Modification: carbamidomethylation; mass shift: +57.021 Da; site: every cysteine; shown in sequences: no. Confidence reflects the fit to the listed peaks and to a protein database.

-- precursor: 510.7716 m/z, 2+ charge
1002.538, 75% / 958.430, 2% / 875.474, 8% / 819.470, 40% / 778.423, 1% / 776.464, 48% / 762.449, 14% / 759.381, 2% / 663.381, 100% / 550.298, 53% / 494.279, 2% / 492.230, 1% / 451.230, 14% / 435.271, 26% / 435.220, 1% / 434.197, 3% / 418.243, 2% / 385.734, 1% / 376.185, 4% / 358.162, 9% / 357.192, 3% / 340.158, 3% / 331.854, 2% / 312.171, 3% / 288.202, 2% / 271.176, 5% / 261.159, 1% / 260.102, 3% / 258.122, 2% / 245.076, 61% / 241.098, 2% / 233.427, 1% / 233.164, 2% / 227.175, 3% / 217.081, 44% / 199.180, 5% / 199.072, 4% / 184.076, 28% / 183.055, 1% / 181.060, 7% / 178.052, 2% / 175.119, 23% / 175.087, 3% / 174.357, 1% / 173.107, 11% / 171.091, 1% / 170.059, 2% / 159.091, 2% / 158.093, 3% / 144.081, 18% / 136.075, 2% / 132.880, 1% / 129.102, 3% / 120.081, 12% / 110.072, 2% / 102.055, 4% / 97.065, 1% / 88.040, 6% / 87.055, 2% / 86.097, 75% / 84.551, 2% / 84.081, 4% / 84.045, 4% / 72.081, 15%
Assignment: DEILDFIR, 99%
PTMs: none
Formula: C46H73N11O15
Matched intensity: 62%
Bonds covered: 6 of 7
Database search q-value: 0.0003
Precursor neutral mass: 1019.529 Da
Order not fixed by the main ion series: D1-E2
Ions assigned:
175.119: y1
288.202: y2
435.271: y3
550.298: y4
663.381: y5
776.464: y6
245.076: b2
358.162: b3
158.093: y1-NH3
271.176: y2-NH3
418.243: y3-NH3
88.040: a1
217.081: a2
199.180: int. IL-CO
227.175: int. IL
233.164: int. FI-CO
261.159: int. FI
376.185: int. LDF
84.045: imm E-H2O
86.097: imm L/I
102.055: imm E
120.081: imm F

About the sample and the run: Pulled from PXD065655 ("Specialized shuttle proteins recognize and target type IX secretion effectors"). Biological source: Flavobacterium johnsoniae. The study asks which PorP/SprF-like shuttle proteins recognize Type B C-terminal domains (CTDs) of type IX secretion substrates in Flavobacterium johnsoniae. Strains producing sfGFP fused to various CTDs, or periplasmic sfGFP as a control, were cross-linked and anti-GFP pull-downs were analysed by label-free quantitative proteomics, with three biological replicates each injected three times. Protease: trypsin. The experiment used Q Exactive Plus as its mass spectrometer. Fragments with a clear isotope pattern were recalculated as singly charged ions.